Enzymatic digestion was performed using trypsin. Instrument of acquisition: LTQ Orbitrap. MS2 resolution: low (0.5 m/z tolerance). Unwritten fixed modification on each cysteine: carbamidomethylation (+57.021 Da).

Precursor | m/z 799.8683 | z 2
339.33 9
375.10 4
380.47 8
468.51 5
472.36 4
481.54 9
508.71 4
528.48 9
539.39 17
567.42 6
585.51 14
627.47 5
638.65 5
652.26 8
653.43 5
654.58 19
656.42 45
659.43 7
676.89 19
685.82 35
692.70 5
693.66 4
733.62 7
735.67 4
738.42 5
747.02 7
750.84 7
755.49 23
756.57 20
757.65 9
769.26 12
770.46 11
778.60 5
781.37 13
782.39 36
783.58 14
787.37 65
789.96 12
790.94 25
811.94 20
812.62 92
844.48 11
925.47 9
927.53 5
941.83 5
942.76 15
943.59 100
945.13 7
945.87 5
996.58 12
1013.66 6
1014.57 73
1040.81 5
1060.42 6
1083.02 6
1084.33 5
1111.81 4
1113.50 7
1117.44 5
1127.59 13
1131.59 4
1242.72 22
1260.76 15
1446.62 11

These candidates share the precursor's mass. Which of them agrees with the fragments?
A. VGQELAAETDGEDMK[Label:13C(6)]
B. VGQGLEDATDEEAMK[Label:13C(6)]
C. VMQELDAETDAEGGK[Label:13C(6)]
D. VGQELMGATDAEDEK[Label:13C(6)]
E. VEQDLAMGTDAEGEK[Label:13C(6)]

VEQDLAMGTDAEGEK[Label:13C(6)], labeled E.

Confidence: 0.99
Peak annotations: y3 or b3-H2O = 339.33, y4 = 468.51, b4 = 472.36, y5 = 539.39, b5-H2O = 567.42, b5 = 585.51, y6 = 654.58, b6 = 656.42, y13-H2O++ = 676.89, y13++ = 685.82, y7-NH3 = 738.42, y7 = 755.49, b7 = 787.37, precursor-H2O++ = 790.94, y8 = 812.62, b8 = 844.48, y9-H2O = 925.47, b9-H2O = 927.53, y9 = 943.59, y10-H2O = 996.58, y10 = 1014.57, b10 = 1060.42, b11-H2O = 1113.50, y11 = 1127.59, b11 = 1131.59, y12 = 1242.72, b12 = 1260.76, b14 = 1446.62